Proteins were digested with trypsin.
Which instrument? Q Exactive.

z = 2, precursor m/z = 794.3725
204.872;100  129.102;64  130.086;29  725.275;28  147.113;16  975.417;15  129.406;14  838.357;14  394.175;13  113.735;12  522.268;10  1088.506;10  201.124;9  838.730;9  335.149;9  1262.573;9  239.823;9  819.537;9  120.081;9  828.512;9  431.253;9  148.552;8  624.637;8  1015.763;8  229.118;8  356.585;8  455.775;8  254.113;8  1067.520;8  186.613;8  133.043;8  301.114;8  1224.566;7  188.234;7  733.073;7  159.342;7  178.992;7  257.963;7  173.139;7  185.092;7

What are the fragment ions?
m/z 147.11: y1 +K
m/z 394.18: y3 +SC[+57.0215]
m/z 725.28: y6 +TDD
m/z 838.36: y7 +L
m/z 975.42: y8 +H
m/z 1088.51: y9 +L
m/z 1262.57: y11 +SS
m/z 229.12: b2 +ID
m/z 129.10: y1-H2O
m/z 130.09: y1-NH3
m/z 201.12: a2
m/z 522.27: int(PSSLH)
m/z 133.04: C(cam) immonium

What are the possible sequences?
IDPSSLHLTDDSC[+57.0215]K (almost certain)

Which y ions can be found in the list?
y1, y3, y6, y7, y8, y9 and y11.

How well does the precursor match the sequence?
Expected m/z 794.3696; deviation +3.7 ppm.

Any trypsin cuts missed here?
It has none.